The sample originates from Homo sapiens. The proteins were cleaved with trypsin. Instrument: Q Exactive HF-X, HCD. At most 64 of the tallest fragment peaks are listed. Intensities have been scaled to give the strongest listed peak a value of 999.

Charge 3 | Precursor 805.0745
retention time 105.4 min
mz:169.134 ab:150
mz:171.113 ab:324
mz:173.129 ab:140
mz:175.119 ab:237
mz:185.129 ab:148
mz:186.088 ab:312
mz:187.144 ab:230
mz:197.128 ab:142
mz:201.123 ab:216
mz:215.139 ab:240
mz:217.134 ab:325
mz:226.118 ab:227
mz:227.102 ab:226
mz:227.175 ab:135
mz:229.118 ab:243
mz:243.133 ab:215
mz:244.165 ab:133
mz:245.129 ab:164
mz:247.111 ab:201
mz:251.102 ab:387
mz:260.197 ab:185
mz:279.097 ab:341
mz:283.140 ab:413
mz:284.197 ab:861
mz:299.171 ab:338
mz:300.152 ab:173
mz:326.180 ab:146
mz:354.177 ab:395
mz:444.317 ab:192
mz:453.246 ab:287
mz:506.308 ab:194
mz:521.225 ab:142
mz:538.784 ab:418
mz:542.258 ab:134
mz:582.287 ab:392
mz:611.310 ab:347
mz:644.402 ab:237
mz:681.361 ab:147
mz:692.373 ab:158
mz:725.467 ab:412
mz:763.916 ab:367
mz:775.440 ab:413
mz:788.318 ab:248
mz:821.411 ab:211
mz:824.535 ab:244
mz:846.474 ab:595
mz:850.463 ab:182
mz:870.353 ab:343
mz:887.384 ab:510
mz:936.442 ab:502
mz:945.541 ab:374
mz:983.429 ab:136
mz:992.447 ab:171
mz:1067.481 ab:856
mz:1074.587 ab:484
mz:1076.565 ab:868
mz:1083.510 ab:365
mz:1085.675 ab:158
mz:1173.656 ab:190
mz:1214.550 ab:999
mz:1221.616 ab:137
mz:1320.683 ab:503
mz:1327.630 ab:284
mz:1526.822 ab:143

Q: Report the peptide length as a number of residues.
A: 25 residues in total.

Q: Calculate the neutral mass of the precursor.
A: The calculation (m/z − 1.00728) × 3 returns 2412.202 Da.

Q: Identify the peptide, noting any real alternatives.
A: NAIDDGCVVPGAGAVEVAMAEALIK (confidence 0.99)

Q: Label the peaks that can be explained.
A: [(260.197, "y2 +IK"), (187.144, "y3(2+) +L"), (444.317, "y4 +A"), (644.402, "y6 +AE"), (775.440, "y7 +M"), (846.474, "y8 +A"), (945.541, "y9 +V"), (1074.587, "y10 +E"), (1173.656, "y11 +V"), (1526.822, "y16"), (763.916, "y16(2+)"), (186.088, "b2 +NA"), (299.171, "b3 +I"), (788.318, "b8"), (226.118, "internal-PGA"), (283.140, "internal-PGAG"), (354.177, "internal-PGAGA"), (453.246, "internal-PGAGAV")]

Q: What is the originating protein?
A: T-complex protein 1 subunit zeta (CCT6A, P40227), residues 400 to 424.

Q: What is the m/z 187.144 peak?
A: That's y3(2+) at m/z 187.144, in other words the last 3 residues (LIK), charge 2+.

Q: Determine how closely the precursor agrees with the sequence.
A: The error is -0.5 ppm relative to the theoretical m/z of 805.0749.